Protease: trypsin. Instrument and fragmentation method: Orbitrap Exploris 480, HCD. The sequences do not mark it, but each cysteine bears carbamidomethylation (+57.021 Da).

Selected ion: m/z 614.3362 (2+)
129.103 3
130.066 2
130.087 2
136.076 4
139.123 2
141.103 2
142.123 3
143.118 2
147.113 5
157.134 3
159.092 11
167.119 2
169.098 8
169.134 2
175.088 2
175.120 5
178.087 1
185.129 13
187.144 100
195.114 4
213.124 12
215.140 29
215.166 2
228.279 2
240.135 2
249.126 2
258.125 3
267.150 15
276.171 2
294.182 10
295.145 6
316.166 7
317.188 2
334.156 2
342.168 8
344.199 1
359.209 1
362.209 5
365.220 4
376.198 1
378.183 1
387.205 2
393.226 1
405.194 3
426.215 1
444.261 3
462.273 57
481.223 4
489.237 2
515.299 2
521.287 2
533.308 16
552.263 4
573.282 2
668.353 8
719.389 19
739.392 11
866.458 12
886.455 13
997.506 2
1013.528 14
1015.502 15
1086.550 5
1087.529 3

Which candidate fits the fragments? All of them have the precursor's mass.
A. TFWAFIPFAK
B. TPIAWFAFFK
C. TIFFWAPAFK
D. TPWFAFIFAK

It's C: TIFFWAPAFK. b and y ions matched in the spectrum: 4 for A, 2 for B, 10 for C and 2 for D.

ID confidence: good
Peak labels: 129.10 y1-18 | 130.09 y1-17 | 141.10 internal-AP-28 | 147.11 y1 | 159.09 Imm-W | 169.10 internal-AP | 187.14 a2 | 215.14 b2 | 240.14 internal-APA | 258.13 internal-WA | 267.15 internal-FF-28 | 276.17 y2-18 | 294.18 y2 | 295.15 internal-FF | 316.17 internal-PAF | 334.16 internal-FW | 344.20 b3-18 | 362.21 b3 | 365.22 y3 | 387.21 internal-APAF | 405.19 internal-FWA | 426.22 internal-WAPA | 444.26 y4-18 | 462.27 y4 | 481.22 internal-FFW | 533.31 y5 | 552.26 internal-FFWA | 719.39 y6 | 866.46 y7 | 1013.53 y8